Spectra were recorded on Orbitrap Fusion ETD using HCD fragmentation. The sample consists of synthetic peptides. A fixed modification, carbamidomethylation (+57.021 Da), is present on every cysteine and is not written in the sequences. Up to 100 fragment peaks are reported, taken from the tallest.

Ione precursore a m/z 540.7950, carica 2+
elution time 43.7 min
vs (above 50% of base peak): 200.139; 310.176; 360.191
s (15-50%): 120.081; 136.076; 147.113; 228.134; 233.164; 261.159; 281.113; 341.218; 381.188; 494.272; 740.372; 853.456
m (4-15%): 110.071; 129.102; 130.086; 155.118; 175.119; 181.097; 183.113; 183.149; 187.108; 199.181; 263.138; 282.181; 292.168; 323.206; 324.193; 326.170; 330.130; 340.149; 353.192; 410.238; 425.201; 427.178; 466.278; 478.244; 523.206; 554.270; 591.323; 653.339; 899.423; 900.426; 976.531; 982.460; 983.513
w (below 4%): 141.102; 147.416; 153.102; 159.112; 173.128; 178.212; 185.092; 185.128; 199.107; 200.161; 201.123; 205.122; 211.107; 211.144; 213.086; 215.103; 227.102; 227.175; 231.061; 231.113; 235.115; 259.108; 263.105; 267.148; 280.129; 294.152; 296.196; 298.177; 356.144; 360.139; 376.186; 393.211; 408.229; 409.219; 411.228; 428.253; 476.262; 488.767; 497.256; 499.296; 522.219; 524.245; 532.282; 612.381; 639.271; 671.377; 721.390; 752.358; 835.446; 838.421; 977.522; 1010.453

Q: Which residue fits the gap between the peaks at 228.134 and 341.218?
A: It works out to 113.084, which fits leucine or isoleucine (L/I) (residue mass 113.084).

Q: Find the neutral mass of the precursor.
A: Evaluating 2 × (m/z − 1.00728) gives 1079.575 Da.

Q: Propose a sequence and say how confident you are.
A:
* NLLSVGHPPF: 99%

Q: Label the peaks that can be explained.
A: y2 +PF = 263.138, y3 +P = 360.191, y5 +GH = 554.270, y6 +V = 653.339, y7 +S = 740.372, y8 +L = 853.456, b2 +NL = 228.134, b3 +L = 341.218, b4 +S = 428.253, y8-H2O = 835.446, b2-NH3 = 211.107, b3-H2O = 323.206, b3-NH3 = 324.193, b4-H2O = 410.238, b4-NH3 = 411.228, a2 = 200.139, prec-NH3²⁺ = 532.282, internal-SV-CO = 159.112, internal-LS-CO = 173.128, internal-LS-H2O = 183.113, internal-SV = 187.108, internal-LL-CO = 199.181, internal-LS = 201.123, internal-LL = 227.175, internal-HP = 235.115, internal-VGH = 294.152, internal-SVGH = 381.188, imm(H) = 110.071, imm(F) = 120.081

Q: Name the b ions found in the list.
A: b2, b3 and b4.

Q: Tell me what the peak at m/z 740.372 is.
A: The ion y7 accounts for m/z 740.372: the last 7 residues (SVGHPPF), charge 1+.

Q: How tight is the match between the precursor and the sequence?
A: theoretical_mz=540.7955; error=-0.9 ppm.